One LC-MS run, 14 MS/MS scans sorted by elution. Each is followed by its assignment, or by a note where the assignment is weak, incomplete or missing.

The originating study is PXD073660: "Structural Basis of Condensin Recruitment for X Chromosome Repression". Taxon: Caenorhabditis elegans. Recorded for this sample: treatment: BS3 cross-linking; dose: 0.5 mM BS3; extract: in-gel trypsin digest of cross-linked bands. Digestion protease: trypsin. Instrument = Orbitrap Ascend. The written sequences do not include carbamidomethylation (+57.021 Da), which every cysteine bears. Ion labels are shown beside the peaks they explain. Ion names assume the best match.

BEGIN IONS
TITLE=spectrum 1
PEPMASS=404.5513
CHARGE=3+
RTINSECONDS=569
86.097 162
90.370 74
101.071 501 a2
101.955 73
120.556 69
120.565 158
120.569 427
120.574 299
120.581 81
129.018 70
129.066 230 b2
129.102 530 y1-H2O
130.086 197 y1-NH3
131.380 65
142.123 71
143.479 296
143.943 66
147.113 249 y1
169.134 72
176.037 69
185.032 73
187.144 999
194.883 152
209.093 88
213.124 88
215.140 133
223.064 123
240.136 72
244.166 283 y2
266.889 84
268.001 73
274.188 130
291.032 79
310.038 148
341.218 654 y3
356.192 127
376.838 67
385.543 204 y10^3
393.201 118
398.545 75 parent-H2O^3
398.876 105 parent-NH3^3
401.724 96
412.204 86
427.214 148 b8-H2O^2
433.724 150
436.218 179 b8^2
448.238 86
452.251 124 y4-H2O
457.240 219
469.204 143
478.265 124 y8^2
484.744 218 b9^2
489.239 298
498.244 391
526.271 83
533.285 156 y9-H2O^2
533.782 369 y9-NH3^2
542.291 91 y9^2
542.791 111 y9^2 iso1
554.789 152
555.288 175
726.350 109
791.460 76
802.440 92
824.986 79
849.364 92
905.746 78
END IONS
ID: GAQKNDKEPPK
Confidence: very likely, 95%
Monoisotopic mass: 1210.6306 Da

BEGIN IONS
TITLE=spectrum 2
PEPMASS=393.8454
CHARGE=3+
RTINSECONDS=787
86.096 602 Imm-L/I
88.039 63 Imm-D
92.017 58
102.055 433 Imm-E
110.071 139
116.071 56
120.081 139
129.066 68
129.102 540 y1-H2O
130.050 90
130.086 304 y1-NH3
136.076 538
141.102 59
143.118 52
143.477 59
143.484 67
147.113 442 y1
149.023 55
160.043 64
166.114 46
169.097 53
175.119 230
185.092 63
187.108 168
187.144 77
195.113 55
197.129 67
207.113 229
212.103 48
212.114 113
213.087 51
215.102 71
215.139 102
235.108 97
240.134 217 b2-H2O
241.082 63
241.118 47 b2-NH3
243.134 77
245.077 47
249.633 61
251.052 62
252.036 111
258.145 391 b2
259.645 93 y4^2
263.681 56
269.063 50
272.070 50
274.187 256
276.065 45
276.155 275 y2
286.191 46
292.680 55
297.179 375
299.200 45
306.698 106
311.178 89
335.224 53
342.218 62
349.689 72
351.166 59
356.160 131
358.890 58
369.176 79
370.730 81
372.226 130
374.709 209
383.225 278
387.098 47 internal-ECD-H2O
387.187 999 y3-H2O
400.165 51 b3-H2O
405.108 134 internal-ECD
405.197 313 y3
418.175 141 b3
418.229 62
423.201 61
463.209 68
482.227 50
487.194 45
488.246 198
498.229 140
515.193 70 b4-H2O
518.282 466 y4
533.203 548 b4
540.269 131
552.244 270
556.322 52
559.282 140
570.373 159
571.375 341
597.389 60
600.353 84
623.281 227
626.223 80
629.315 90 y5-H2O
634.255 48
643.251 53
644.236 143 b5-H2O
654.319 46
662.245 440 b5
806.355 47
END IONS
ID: KECDELEEK
Confidence: near certain, 99%
Monoisotopic mass: 1178.5125 Da

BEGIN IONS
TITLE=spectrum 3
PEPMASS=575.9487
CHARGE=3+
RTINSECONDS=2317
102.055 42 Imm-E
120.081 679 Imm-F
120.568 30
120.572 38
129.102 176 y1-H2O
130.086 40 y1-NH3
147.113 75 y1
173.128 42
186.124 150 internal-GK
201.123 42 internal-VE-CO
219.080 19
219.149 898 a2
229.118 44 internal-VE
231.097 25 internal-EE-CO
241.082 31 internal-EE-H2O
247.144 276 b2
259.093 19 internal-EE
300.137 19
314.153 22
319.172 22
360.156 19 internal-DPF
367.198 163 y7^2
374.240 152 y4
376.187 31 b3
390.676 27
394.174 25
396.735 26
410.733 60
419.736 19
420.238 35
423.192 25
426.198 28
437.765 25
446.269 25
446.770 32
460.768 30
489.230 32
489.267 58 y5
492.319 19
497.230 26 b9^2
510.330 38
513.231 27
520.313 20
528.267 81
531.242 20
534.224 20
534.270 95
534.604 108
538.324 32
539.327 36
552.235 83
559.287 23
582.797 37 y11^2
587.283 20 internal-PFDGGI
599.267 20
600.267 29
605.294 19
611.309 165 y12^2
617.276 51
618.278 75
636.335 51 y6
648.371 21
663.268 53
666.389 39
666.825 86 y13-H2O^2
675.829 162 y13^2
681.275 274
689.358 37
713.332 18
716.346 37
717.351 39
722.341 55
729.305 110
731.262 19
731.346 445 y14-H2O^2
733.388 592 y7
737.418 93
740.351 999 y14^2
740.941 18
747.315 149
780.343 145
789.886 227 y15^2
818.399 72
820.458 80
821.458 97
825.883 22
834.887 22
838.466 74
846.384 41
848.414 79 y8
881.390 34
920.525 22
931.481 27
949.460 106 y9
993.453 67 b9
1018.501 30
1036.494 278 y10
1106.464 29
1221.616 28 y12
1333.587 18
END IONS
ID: FVEEGKSTDPFDGGIK
Confidence: near certain, 99%
Monoisotopic mass: 1724.8257 Da

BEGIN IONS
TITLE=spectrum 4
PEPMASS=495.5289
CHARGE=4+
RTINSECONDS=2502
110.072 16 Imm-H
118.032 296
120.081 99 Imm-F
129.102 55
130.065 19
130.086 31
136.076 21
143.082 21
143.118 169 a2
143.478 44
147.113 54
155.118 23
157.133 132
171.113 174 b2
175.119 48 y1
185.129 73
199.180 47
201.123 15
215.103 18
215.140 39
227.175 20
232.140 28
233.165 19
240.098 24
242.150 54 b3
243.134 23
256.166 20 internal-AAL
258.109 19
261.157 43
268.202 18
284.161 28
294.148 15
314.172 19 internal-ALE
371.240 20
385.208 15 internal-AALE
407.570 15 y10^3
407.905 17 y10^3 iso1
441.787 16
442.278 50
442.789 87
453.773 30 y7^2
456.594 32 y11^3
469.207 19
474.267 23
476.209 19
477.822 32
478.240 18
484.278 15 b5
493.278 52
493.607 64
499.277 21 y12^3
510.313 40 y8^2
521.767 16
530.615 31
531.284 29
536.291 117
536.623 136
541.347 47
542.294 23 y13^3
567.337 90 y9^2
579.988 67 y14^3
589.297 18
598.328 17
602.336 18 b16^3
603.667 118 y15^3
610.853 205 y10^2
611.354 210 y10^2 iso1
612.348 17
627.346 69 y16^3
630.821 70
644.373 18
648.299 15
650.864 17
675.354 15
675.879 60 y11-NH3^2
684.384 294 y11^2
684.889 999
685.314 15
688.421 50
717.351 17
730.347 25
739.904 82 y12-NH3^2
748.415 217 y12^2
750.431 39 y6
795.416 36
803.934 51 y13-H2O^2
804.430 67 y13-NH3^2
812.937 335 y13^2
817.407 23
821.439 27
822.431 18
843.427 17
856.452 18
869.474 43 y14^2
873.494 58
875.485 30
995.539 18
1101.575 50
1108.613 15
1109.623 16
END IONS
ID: VAALEQFSNLRPNKHVR
Confidence: near certain, 99%
Monoisotopic mass: 1978.0861 Da
Another precursor seems to contribute: KLM[Oxidation]DPELAVDALR (3+, m/z 496.27): y4 at 474.267 | y6 at 644.373 | b6 at 730.347 | b7 at 843.427

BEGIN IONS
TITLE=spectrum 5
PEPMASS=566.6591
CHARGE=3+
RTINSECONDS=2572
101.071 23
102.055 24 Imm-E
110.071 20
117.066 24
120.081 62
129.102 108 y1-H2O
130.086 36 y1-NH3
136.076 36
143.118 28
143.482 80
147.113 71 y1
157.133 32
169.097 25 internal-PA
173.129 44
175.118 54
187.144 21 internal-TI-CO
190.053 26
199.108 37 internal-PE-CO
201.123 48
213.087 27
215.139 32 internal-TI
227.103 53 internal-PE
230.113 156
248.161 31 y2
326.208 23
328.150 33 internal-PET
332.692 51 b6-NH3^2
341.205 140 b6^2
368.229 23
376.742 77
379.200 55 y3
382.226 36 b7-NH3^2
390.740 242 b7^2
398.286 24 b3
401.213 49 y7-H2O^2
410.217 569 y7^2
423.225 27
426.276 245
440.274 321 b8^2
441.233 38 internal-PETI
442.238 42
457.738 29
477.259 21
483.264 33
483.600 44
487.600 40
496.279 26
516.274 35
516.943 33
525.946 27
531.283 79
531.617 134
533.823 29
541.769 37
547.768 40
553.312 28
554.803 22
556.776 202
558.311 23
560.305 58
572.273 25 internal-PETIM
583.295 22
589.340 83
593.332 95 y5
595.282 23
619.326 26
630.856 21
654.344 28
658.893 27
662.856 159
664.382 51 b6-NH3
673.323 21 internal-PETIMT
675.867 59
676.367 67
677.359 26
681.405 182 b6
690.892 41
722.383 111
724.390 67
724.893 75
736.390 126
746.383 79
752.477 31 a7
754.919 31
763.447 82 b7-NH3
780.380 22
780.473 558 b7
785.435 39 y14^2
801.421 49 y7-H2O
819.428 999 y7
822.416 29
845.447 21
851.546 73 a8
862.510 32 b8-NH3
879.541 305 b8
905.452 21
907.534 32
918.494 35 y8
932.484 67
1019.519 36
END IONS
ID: KIRPADVVPETIMTK
Confidence: near certain, 99%
Monoisotopic mass: 1696.9546 Da

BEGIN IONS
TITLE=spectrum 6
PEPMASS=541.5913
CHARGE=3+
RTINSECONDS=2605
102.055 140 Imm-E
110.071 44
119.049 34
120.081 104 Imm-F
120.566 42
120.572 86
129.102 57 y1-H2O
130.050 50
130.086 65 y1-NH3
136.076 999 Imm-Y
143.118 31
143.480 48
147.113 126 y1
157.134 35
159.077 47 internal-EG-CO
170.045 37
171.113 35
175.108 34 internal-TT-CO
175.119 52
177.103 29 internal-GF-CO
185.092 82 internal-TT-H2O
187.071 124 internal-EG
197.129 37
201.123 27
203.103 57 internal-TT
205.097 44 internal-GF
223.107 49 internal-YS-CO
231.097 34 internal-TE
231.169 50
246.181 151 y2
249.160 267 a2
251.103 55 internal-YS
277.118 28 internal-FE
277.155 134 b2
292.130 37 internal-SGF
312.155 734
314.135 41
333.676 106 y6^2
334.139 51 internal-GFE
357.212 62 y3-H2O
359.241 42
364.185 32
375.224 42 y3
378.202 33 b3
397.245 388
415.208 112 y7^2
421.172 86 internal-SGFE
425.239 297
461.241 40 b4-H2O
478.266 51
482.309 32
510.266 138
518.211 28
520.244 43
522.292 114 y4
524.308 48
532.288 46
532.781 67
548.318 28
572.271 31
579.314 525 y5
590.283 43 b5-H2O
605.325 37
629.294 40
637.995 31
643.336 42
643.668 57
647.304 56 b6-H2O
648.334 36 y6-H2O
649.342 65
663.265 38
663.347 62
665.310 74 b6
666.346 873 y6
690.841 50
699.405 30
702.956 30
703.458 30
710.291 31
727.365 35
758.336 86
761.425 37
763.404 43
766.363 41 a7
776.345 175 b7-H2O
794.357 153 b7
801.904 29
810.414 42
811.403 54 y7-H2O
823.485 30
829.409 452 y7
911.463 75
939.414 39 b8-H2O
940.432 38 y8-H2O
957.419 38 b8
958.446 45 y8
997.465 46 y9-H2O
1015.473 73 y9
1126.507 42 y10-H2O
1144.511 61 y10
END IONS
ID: YLTTEGEYSGFEVK
Confidence: near certain, 99%
Monoisotopic mass: 1621.7512 Da

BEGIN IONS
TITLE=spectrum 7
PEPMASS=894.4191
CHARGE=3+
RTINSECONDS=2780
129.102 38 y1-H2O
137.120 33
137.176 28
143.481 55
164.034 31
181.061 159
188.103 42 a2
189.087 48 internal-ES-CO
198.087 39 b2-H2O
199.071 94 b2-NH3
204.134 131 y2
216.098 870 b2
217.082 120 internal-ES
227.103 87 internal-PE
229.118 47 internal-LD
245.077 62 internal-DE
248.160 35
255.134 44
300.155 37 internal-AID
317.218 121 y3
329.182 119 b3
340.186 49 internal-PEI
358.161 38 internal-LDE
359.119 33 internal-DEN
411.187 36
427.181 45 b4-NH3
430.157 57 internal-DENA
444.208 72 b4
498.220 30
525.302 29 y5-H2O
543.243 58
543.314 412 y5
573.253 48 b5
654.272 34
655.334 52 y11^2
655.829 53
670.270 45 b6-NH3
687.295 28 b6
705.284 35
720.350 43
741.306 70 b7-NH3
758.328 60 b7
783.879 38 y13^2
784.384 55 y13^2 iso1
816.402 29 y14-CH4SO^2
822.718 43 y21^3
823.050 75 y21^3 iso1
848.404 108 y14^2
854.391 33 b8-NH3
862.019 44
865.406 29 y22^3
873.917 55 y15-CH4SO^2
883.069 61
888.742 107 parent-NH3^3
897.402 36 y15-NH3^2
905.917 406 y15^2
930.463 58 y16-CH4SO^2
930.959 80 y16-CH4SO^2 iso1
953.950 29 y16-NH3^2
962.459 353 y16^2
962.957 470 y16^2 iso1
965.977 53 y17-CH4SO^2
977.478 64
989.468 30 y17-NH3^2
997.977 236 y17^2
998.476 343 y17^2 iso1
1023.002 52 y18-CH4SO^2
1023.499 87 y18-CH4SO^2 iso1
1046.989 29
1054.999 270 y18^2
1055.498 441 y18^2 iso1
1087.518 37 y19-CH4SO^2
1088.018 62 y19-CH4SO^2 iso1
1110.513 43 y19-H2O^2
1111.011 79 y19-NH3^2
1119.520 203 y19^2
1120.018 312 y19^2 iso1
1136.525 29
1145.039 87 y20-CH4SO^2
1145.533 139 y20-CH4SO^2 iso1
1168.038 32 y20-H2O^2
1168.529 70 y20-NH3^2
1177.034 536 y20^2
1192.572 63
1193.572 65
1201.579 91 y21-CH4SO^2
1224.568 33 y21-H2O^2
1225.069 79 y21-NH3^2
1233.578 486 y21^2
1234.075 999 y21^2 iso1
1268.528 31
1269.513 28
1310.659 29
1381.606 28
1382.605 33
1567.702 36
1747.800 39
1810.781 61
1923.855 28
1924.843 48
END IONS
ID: SQLDENAIDEQESYRNM[Oxidation]VPEIGK
Confidence: near certain, 99%
Monoisotopic mass: 2680.2286 Da

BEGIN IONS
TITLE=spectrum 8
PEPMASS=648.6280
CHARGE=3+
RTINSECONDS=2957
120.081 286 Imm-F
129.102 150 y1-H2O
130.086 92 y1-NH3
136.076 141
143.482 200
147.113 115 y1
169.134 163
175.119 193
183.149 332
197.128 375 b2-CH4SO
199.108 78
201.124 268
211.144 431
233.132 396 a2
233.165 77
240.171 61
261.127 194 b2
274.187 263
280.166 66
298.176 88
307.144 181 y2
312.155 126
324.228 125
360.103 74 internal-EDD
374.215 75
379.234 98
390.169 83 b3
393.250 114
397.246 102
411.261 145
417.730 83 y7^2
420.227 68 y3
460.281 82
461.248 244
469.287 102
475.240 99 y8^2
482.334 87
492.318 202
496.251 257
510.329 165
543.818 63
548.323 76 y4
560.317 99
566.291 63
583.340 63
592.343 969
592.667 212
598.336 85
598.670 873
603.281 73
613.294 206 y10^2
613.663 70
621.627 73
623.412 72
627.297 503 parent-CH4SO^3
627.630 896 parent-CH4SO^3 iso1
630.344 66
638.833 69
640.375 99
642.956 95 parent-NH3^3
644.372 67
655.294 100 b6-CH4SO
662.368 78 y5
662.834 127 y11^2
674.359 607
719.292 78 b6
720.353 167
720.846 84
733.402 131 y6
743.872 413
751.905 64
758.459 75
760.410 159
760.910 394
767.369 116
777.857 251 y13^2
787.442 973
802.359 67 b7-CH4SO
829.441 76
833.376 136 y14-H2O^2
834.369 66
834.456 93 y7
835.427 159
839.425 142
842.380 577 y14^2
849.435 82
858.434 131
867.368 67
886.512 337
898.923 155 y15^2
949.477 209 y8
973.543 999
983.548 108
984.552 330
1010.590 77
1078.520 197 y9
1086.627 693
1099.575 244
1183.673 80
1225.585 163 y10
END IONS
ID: M[Oxidation]LEDDVFEDTANKICK
Confidence: near certain, 99%
Monoisotopic mass: 1942.8652 Da

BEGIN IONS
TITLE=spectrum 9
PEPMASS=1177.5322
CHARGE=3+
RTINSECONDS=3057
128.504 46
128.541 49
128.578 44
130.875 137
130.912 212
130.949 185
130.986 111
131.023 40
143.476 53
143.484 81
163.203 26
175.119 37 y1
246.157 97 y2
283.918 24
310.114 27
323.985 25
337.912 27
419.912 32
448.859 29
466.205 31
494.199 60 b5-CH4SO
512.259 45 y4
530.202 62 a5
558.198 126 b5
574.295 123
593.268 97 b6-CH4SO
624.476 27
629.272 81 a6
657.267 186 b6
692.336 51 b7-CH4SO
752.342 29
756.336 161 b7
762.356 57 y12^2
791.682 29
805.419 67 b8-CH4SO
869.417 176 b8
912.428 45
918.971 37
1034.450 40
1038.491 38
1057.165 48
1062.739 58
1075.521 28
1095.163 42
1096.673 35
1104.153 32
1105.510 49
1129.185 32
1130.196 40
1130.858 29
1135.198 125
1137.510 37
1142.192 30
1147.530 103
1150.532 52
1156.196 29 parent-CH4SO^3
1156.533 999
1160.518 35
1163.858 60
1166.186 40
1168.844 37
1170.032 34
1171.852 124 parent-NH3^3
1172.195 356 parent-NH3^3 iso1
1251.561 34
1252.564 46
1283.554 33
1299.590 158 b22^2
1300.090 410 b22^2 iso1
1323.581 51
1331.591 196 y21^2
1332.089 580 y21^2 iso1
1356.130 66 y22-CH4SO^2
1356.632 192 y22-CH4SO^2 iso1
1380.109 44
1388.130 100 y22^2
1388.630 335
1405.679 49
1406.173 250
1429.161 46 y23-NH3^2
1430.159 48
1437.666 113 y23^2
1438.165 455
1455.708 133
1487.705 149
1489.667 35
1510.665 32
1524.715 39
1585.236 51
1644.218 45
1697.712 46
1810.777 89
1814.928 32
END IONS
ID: M[Oxidation]TDGHVVLPYECISM[Oxidation]IEPHREAYEEHEAR
Confidence: very likely, 90%
Monoisotopic mass: 3529.5701 Da

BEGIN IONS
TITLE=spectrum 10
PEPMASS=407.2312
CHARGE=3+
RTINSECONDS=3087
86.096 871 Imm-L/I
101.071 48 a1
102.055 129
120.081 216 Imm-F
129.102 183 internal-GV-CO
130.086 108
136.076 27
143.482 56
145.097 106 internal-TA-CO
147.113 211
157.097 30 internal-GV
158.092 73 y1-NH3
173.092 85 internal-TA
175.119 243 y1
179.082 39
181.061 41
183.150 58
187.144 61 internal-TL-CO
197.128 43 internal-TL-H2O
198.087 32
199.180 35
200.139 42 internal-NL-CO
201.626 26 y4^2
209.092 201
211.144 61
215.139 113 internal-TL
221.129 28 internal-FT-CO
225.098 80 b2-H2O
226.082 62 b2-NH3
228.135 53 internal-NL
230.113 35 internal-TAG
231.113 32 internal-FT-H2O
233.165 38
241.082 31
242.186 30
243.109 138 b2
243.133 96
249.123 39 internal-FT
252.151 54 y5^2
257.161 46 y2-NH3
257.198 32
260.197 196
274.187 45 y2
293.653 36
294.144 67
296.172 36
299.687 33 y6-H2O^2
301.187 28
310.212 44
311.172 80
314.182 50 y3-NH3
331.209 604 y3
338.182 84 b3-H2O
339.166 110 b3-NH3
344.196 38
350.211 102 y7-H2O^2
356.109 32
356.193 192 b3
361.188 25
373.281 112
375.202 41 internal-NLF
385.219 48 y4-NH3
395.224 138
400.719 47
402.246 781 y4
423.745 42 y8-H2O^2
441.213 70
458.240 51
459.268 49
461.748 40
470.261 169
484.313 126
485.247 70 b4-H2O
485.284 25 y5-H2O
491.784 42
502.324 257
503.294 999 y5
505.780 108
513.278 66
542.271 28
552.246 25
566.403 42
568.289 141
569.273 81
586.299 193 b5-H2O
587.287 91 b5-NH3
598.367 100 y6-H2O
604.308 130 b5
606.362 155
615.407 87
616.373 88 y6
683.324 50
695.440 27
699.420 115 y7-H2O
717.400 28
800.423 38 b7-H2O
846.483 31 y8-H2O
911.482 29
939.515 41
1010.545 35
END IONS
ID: QNLFTLTAGVR
Confidence: near certain, 99%
Monoisotopic mass: 1218.6721 Da
Another precursor seems to contribute: KKPLVEEDALEILK (4+, m/z 406.99): y1 at 147.113 | b2 at 257.198 | y2 at 260.197 | y3 at 373.281 | y4 at 502.324 | b5 at 566.403 | y5 at 615.407 | b8 at 939.515 | b9 at 1010.545

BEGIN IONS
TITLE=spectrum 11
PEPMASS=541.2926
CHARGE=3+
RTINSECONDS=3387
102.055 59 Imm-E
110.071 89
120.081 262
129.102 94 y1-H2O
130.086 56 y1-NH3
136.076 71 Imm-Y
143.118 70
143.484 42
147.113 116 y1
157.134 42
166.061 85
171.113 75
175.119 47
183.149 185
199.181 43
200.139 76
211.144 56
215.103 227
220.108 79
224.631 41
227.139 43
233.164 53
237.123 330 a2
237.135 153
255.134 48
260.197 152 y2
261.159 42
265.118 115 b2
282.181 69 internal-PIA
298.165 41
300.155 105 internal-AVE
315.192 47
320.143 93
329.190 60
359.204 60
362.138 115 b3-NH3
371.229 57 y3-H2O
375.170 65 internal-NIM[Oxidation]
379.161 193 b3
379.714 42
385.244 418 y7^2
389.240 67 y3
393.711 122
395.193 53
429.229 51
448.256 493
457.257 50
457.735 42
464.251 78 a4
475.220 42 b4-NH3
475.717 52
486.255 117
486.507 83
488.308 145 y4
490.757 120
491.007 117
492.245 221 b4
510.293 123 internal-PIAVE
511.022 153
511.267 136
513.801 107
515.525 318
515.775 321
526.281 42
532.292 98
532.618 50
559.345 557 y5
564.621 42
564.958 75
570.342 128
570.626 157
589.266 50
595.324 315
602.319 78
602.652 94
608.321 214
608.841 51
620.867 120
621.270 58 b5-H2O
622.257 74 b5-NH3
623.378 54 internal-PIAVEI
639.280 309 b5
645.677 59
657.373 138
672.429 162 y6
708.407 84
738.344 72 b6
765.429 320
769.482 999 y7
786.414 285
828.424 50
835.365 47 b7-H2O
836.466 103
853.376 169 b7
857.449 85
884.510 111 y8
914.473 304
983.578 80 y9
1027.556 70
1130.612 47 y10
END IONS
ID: TYNIM[Oxidation]VDPIAVEIK
Confidence: very likely, 90%
Monoisotopic mass: 1620.8433 Da

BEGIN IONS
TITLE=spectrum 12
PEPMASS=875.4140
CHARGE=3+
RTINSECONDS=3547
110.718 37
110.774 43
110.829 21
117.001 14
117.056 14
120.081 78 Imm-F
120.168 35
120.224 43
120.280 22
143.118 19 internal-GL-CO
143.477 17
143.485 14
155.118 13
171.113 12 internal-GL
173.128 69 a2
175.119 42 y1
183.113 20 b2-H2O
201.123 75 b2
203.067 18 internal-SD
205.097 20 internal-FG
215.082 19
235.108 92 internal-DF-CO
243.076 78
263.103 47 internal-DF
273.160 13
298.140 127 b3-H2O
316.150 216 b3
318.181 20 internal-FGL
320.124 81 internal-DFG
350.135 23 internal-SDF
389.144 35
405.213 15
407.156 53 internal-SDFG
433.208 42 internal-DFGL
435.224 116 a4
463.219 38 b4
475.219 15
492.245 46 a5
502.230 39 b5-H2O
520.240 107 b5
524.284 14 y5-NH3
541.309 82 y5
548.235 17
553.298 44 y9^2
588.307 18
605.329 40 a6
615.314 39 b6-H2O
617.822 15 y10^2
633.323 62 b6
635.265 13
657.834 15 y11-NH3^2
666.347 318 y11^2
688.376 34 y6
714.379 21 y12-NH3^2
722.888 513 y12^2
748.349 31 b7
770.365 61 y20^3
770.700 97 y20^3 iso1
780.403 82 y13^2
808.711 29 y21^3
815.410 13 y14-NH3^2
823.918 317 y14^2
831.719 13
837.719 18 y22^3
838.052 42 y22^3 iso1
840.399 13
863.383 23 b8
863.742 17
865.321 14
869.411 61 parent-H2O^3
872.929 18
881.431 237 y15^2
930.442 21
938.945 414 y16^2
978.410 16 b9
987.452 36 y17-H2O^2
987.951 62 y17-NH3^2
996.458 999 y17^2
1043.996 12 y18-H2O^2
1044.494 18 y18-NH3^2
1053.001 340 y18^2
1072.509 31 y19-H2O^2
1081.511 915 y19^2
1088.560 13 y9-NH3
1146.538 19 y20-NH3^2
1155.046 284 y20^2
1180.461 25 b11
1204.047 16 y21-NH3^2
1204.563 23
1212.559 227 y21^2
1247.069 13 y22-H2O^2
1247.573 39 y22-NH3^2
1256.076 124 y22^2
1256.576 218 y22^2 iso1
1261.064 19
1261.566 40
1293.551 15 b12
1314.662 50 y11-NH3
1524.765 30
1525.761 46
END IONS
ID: LSDFGLDDDSDLPEFNRFPPATR
Confidence: near certain, 99%
Monoisotopic mass: 2623.2191 Da

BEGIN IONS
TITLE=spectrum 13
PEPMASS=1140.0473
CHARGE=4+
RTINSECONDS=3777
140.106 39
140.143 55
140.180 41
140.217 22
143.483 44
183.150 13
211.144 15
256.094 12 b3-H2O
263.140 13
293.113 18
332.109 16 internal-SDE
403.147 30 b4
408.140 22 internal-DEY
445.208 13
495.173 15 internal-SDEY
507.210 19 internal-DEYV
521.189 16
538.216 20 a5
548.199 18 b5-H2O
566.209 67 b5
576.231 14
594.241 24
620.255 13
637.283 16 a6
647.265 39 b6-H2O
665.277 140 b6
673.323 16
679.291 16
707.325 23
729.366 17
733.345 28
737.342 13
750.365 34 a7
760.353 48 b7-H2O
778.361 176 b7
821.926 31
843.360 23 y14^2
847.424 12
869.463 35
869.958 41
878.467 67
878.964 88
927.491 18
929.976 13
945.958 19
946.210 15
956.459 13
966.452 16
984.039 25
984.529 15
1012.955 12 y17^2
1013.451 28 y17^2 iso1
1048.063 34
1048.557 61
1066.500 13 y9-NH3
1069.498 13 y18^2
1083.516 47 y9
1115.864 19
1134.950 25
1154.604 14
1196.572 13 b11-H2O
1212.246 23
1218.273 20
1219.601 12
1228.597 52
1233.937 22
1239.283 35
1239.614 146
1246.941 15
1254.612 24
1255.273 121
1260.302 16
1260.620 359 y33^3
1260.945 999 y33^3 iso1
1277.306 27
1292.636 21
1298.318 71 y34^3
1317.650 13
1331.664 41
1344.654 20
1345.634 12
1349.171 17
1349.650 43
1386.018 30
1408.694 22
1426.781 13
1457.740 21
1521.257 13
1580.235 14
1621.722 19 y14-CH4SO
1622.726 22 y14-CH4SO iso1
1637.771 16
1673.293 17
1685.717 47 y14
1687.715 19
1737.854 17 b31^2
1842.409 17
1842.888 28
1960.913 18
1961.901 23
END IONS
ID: ASDEYVLPPLEANDLDEHLIGKLPIEPNEM[Oxidation]DQTLANM[Oxidation]FDK
Confidence: toss-up, 60%

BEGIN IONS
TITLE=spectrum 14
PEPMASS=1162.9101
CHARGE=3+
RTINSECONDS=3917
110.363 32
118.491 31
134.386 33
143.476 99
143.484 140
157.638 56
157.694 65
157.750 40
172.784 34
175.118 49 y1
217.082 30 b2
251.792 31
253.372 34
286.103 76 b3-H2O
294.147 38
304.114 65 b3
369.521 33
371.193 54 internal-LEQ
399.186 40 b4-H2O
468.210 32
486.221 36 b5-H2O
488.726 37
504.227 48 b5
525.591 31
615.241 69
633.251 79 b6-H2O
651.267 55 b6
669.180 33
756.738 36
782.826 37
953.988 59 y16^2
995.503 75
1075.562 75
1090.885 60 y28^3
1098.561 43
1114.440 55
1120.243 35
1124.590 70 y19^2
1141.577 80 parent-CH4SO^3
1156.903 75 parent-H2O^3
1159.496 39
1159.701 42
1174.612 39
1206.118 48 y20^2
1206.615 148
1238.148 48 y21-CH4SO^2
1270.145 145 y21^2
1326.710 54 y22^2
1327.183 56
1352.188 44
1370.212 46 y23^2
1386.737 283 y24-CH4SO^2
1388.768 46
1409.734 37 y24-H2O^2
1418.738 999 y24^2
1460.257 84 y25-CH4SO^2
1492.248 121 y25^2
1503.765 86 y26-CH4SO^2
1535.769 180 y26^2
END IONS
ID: TDSLSM[Oxidation]PSIQYVLEQLTSNQTLRM[Oxidation]NNTTIR
Confidence: very likely, 90%
Monoisotopic mass: 3485.7130 Da